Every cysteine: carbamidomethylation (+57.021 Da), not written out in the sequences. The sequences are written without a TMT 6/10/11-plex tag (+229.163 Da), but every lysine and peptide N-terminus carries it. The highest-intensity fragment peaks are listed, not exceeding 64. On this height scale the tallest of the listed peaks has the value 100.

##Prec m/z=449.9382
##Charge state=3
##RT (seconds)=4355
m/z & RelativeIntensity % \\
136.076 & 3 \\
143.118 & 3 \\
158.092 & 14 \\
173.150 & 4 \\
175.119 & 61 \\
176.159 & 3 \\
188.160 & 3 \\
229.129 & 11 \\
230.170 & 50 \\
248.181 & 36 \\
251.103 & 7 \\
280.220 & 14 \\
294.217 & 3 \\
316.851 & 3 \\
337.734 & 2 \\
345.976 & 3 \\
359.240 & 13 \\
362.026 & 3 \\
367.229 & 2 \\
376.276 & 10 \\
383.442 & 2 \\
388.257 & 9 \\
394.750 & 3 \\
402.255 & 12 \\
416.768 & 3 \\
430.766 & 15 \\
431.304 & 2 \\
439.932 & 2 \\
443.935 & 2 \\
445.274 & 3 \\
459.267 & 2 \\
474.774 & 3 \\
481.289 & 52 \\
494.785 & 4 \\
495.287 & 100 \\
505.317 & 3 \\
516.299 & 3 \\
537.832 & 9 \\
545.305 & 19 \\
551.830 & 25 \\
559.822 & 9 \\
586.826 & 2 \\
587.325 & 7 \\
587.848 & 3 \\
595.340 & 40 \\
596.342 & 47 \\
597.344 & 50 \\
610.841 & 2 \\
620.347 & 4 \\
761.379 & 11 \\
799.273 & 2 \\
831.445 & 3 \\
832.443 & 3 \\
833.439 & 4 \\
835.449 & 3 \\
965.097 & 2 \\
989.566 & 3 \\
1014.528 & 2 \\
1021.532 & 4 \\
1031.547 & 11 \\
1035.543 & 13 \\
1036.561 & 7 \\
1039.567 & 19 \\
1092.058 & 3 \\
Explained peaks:
| m/z | ion |
|---|---|
| 175.119 | y1 |
| 359.240 | y3 |
| 545.305 | y5 |
| 761.379 | y7 |
| 294.217 | b1²⁺ |
| 337.734 | b2²⁺ |
| 402.255 | b3²⁺ |
| 430.766 | b4²⁺ |
| 989.566 | b5 |
| 495.287 | b5²⁺ |
| 551.830 | b6²⁺ |
| 158.092 | y1-NH3 |
| 229.129 | y2-NH3 |
| 443.935 | parent-H2O³⁺ |
| 230.170 | cleaved tag |
Likeliest peptide: KSEGEIAR (prob. 99%)
Modifications: only the fixed ones | Molecular formula: C52[13C]8H104N14[15N]2O18 | Monoisotopic mass: 1346.7924 Da | Precursor mass error: +0.3 ppm | Share of listed intensity explained: 44% | Bonds covered: 7 of 7 | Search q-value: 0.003 | Protein: Rab GDP dissociation inhibitor beta (GDI2, P50395) | Observed mass: 1346.793 Da | Order not fixed by the main ion series: none

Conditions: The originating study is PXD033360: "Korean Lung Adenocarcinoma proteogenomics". The sample is from Homo sapiens. The proteins had been digested by trypsin. Instrument used: Q Exactive. Fragmentation used: HCD.